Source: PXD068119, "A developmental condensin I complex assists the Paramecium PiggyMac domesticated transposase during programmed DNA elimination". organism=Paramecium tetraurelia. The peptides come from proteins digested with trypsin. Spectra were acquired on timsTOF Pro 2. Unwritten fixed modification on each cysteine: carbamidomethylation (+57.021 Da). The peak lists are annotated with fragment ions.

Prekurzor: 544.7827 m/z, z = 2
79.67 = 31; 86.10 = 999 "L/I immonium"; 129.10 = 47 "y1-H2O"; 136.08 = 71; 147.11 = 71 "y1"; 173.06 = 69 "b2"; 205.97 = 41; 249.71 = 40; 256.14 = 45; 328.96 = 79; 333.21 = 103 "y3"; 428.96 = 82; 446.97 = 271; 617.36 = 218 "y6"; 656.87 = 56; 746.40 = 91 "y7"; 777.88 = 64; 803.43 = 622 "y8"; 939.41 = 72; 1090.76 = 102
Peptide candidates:
#1 GDIGEGQVSVK | 99%
Modifications: none
Calculated monoisotopic mass: 1087.5510 Da
Precursor error: -0.1 ppm
Share of listed intensity explained: 70%
Cleavages seen: 6 of 10
Neutral mass: 1087.551 Da
Order not shown by the fragments: G1-D2, G6-V8, S9-V10